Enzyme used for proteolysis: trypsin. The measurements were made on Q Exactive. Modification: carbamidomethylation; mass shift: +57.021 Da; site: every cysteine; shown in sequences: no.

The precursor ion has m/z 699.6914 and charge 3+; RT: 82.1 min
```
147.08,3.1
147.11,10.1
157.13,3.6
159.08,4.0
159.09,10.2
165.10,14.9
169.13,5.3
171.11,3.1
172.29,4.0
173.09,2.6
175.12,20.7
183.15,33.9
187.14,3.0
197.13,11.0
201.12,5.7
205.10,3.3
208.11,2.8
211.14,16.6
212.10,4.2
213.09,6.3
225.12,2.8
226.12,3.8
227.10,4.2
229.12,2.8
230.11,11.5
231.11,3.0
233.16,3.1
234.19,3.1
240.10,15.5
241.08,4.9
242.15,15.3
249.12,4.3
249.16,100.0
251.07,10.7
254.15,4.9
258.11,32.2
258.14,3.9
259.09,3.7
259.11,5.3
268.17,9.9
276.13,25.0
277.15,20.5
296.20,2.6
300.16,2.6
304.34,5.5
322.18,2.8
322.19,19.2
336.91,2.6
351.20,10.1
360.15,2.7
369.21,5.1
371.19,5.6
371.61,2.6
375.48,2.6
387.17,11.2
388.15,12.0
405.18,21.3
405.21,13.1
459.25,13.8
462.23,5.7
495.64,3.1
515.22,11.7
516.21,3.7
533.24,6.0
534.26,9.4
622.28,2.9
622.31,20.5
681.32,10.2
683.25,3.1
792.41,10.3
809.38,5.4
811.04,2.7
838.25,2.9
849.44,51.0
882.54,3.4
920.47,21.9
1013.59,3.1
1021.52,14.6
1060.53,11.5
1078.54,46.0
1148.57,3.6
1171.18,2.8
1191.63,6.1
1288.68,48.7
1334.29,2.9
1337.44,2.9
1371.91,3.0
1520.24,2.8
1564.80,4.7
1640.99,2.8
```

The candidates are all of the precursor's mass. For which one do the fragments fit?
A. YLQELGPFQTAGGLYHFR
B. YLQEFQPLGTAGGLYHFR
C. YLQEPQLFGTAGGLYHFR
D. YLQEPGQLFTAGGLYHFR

B (YLQEFQPLGTAGGLYHFR). The b and y ions that match come to 11 for A, 16 for B, 12 for C and 11 for D.

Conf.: 99%
Assignments: 159.08 internal GT, 171.11 internal LG, 173.09 internal TA, 175.12 y1+, 183.15 internal PL-CO, 211.14 internal PL, 212.10 internal GTA-H2O, 226.12 internal QP, 230.11 internal GTA, 240.10 internal QE-H2O, 242.15 internal LQ, 249.16 a2+, 258.11 internal QE, 268.17 internal PLG, 276.13 internal FQ, 277.15 b2+, 322.19 y2+, 369.21 internal PLGT, 371.19 internal LQE, 387.17 internal QEF-H2O, 405.18 internal QEF, 405.21 b3+, 459.25 y3+, 533.24 internal QEFQ, 534.26 b4+, 622.31 y4+, 681.32 b5+, 792.41 y6+, 809.38 b6+, 849.44 y7+, 920.47 y8+, 1021.52 y9+, 1060.53 y10-H2O+, 1078.54 y10+, 1191.63 y11+, 1288.68 y12+